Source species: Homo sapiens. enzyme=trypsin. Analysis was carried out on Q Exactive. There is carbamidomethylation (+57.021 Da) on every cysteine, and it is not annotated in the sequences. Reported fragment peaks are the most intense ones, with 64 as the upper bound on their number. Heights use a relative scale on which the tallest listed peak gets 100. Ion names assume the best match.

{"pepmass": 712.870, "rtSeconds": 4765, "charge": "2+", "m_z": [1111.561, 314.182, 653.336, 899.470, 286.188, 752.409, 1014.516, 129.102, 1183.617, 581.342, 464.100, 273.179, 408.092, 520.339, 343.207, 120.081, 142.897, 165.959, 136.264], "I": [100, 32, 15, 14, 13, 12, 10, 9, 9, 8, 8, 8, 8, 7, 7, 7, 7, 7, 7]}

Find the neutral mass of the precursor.
The expression (m/z − 1.00728) × 2 evaluates to 1423.725 Da.

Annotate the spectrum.
343.21 y3+
653.34 y5+
752.41 y6+
899.47 y7+
1014.52 y8+
1111.56 y9+
314.18 b2+
286.19 a2+
120.08 imm F

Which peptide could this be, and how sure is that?
K[+114.0429]APDFVFYAPR
Chance of being right: 0.99
Could also be: nothing close